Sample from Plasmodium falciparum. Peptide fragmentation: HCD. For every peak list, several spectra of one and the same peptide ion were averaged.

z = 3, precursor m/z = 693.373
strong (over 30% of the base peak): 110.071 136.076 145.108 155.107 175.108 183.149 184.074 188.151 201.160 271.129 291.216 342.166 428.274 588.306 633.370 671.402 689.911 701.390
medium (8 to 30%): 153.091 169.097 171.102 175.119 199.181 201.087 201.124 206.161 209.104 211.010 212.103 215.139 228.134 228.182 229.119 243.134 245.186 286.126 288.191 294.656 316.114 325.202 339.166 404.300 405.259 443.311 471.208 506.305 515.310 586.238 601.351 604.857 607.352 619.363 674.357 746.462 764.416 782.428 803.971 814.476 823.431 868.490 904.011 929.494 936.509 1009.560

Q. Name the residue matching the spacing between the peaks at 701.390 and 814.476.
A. Taking the difference yields 113.086, in agreement with leucine or isoleucine (L/I), residue mass 113.084.

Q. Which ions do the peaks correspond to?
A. 291.22 -> y1 +K[iTRAQ4plex] | 428.27 -> y2 +H | 588.31 -> y3 +C[Carbamidomethyl] | 294.66 -> y3++ | 701.39 -> y4 +I | 814.48 -> y5 +L | 619.36 -> b4 | 782.43 -> b5 +Y | 929.49 -> b6 +F | 601.35 -> b4-H2O | 764.42 -> b5-H2O | 110.07 -> immonium H | 136.08 -> immonium Y | 145.11 -> intact tag

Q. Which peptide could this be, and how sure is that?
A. [iTRAQ4plex]-M[Oxidation]LLTYFFSTLIC[Carbamidomethyl]HK[iTRAQ4plex] (confident, 99%)

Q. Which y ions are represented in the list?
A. y1, y2, y3, y4 and y5.